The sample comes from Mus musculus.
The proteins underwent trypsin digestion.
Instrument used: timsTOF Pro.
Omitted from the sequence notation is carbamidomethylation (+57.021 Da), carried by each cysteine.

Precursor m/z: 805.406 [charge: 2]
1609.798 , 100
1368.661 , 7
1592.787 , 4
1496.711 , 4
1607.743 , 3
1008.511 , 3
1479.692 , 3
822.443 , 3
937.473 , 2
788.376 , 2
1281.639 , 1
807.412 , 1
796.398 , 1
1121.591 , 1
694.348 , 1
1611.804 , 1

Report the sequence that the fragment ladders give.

Precursor m/z 805.406 at 2+ works out to 1608.797 Da neutral mass.

y ions read from the C-terminal end; the starting point is water plus a proton (19.018):
y ion 694.348: +675.330 = a gap (residues unknown)
y ion 822.443: +128.095 = K
y ion 937.473: +115.030 = D
y ion 1008.511: +71.038 = A
y ion 1121.591: +113.080 = L/I
y ion 1281.639: +160.048 = C(+57.02)
y ion 1368.661: +87.022 = S
y ion 1496.711: +128.050 = Q
What is left from the last y ion to MH+: 113.09 = L/I

What the steps support is LQSCLADK[gap 675.330]; they leave the rest open. L = Leu or Ile.

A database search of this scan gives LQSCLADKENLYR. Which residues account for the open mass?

675.330: ENLYR, 675.334 by calculation
Total: 1608.793 Da calculated, 1608.797 Da from the precursor.

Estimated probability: 0.99
Fragment ions: 694.348 is y5 | 788.376 is b7 | 796.398 is parent-18^2 | 822.443 is y6 | 937.473 is y7 | 1008.511 is y8 | 1121.591 is y9 | 1281.639 is y10 | 1368.661 is y11 | 1479.692 is y12-17 | 1496.711 is y12 | 1609.798 is parent